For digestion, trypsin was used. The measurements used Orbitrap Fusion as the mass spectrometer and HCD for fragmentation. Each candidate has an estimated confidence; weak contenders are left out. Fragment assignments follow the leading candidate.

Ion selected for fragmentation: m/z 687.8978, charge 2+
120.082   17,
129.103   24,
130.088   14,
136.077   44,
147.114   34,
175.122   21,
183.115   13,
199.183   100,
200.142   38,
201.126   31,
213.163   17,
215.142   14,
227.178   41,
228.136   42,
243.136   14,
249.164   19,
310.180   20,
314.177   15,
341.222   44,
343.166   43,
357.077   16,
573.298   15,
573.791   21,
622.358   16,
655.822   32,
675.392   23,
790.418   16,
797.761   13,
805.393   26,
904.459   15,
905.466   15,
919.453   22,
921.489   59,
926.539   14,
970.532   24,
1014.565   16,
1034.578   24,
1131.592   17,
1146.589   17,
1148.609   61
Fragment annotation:
199.183: a2
1148.609: y10
921.489: y8
136.077: imm Y
341.222: b3
228.136: int. IN
227.178: b2
200.142: int. IN-CO
147.114: y1
129.103: y1-H2O
1034.578: y9
310.180: y2
1131.592: y10-NH3
622.358: y5
790.418: y7-NH3
905.466: y8-NH3 M+1
904.459: y8-NH3
130.088: y1-NH3
ID: IININNAAQIYK - high, 99%
Mods: none
Elemental formula: C62H103N17O18
Calculated monoisotopic mass: 1373.7667 Da
Precursor mass error: +10.4 ppm
Intensity explained: 58%
Backbone bonds with an ion: 6 of 11
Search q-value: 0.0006
Residues the ladder does not order: N5-A7, A8-I10